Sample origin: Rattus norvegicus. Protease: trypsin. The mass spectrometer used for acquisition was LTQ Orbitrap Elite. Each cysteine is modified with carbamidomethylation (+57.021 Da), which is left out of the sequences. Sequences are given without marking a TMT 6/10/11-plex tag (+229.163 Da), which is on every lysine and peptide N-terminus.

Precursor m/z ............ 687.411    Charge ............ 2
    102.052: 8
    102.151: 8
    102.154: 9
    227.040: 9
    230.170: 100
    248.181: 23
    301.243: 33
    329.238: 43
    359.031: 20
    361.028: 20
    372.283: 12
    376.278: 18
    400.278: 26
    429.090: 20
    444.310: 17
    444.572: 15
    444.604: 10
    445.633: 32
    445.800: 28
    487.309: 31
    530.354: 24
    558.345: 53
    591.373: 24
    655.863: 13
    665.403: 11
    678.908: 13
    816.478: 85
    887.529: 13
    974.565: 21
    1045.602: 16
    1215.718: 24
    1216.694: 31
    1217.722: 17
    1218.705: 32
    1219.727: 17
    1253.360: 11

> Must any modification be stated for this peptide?
No, nothing to report.

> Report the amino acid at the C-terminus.
K, lysine.

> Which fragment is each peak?
376.278 is y1, 591.373 is y3, 816.478 is y5, 887.529 is y6, 974.565 is y7, 1045.602 is y8, 329.238 is b1, 400.278 is b2, 487.309 is b3, 558.345 is b4, 301.243 is a1, 372.283 is a2, 530.354 is a4, 678.908 is precursor-NH3++, 230.170 is whole tag

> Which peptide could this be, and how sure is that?
VASAPQNTK
Confidence: 0.99
Next best: nothing close